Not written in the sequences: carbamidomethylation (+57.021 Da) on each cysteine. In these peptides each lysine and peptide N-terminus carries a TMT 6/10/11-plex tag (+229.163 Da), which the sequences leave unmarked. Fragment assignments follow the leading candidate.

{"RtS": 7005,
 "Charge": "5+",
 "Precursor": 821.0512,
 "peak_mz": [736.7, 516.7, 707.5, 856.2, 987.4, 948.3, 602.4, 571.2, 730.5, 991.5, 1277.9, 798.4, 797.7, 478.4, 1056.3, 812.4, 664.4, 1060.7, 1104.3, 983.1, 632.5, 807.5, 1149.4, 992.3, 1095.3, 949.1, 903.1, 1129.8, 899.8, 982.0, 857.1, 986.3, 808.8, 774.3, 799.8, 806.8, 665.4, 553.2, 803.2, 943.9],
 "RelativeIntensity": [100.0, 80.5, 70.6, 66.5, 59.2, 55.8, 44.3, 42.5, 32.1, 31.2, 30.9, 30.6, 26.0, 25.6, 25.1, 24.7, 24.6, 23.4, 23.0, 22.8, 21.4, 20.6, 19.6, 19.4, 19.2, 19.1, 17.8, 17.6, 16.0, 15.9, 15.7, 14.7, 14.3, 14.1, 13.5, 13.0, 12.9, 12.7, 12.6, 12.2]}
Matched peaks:
602.4  y6
807.5  y13^2
856.2  y14^2 +P
571.2  y14^3
899.8  y15^2 +S
948.3  y16^2 +P
632.5  y16^3
991.5  y17^2 +S
1056.3  y18^2 +E
1149.4  y19^2 +W
1277.9  y21^2 +QE
774.3  b7^2
903.1  b9^2 +QE
1060.7  b11^2 +WE
1104.3  b12^2 +S
1129.8  b21^3
Proposed peptide: EEKDKDDQEWESPSPPKPTVFISGVIAR
Match probability: 90%
Molecular formula: C173[13C]16H298N40[15N]4O56 | Calculated monoisotopic mass: 4100.2242 Da | Error: -1.1 ppm | Bonds covered: 10 of 27 | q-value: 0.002 | Source protein: Death-associated protein 1 (DAP, P51397) | Position in protein: 38-65 | Organism: Homo sapiens

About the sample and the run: Sample: Homo sapiens. Enzymatic digestion was performed using trypsin. Instrument: Orbitrap Fusion Lumos; fragmentation: CID. MS2 resolution: low (0.5 m/z tolerance).